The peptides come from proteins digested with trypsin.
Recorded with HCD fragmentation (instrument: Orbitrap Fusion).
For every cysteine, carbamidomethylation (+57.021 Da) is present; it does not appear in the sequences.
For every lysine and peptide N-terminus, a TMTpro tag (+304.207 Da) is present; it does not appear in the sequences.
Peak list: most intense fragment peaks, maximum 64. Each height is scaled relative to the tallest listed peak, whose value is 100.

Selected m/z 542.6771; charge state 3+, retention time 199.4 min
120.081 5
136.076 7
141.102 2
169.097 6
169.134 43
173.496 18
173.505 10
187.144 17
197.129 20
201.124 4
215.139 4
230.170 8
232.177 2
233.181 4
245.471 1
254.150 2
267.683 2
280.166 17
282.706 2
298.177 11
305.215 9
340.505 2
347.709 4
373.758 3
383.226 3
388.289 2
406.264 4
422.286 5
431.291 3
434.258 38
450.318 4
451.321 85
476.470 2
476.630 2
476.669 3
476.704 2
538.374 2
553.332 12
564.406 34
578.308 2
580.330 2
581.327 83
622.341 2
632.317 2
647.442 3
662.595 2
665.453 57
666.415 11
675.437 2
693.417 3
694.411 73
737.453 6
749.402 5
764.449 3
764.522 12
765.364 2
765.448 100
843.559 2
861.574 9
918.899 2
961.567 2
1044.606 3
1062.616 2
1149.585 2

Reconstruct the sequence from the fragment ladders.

The neutral mass is 1625.009 Da for the 3+ precursor at m/z 542.6771.

y series, C-terminal residue first, counted from water plus a proton (19.018):
y1 451.321: +432.303 = K(+304.21)
y2 564.406: +113.085 = L/I
y3 665.453: +101.047 = T
y4 764.522: +99.069 = V
y5 861.574: +97.052 = P
What is left from the last y ion to MH+: 764.44 = an unassigned stretch

Here is the b series, read from the N-terminus and starting from a proton (1.007):
b1 434.258: +433.251 = E with the terminal +304.21
b2 581.327: +147.069 = F
b3 694.411: +113.084 = L/I
b4 765.448: +71.037 = A
b6 961.567: +196.119 = a gap that may be P + V (this step gives no order)
b7 1062.616: +101.049 = T
The gap from the last b ion to the whole peptide (MH+, less water) is 545.39, which corresponds to a gap that may be K(+304.21) + L/I (this step gives no order)

The peptide in the match is EFIAPVTLK, at 1625.005 Da by calculation. Caveat: nothing in these steps tells L from I.

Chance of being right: 99%
Explained peaks: 451.32 = y1, 564.41 = y2, 282.71 = y2++, 665.45 = y3, 764.52 = y4, 861.57 = y5, 431.29 = y5++, 434.26 = b1, 581.33 = b2, 694.41 = b3, 765.45 = b4, 961.57 = b6, 1062.62 = b7, 647.44 = y3-H2O, 373.76 = y4-H2O++, 843.56 = y5-H2O, 422.29 = y5-H2O++, 1044.61 = b7-H2O, 406.26 = a1, 553.33 = a2, 666.42 = a3, 737.45 = a4, 141.10 = internal AP-CO, 169.10 = internal AP, 169.13 = internal PV-CO, 187.14 = internal TL-CO, 197.13 = internal PV, 201.12 = internal VT, 215.14 = internal TL, 280.17 = internal PVT-H2O, 298.18 = internal PVT, 120.08 = immonium F, 305.22 = whole tag